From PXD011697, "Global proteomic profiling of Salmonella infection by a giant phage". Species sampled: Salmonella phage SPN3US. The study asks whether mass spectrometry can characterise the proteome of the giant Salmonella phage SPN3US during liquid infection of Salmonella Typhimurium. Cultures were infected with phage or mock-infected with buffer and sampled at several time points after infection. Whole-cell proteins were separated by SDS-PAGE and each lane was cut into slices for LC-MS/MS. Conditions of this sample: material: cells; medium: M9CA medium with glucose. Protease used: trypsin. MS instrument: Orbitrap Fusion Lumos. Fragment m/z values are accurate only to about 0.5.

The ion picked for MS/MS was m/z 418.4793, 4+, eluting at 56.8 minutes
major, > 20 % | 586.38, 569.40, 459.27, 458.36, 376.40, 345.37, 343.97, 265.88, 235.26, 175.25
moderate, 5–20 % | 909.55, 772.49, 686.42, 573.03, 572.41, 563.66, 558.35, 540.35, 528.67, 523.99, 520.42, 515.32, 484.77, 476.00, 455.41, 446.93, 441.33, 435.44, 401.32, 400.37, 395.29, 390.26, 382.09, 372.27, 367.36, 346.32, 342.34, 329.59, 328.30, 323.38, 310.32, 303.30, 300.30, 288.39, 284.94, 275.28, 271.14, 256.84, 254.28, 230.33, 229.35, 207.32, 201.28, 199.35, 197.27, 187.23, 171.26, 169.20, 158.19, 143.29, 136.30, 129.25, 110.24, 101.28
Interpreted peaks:
y1+	175.25
y2+	288.39
y3+	345.37
y4+	458.36
y5+	586.38
y7+	772.49
y8+	909.55
y8++	455.41
y9++	523.99
y10++	572.41
y12++	686.42
b2+	187.23
b3+	300.30
y1-NH3+	158.19
y3-NH3+	328.30
y5-NH3+	569.40
b2-H2O+	169.20
b4-H2O+	395.29
b9-H2O++	484.77
b7++ or y10+++	382.09
b8-H2O++ or y4-NH3+	441.33
imm(H)	110.24
y4+ 13C	459.27
Proposed sequence: EGLIDPHHSVQIGIR, almost certain, 99%
Mods: none | Monoisotopic mass: 1669.8900 Da | Precursor error: -1.1 ppm | Matched intensity: 51% | Bond coverage: 11 of 14 | Residues the ladder does not order: E1-G2, I4-D5, S9-V10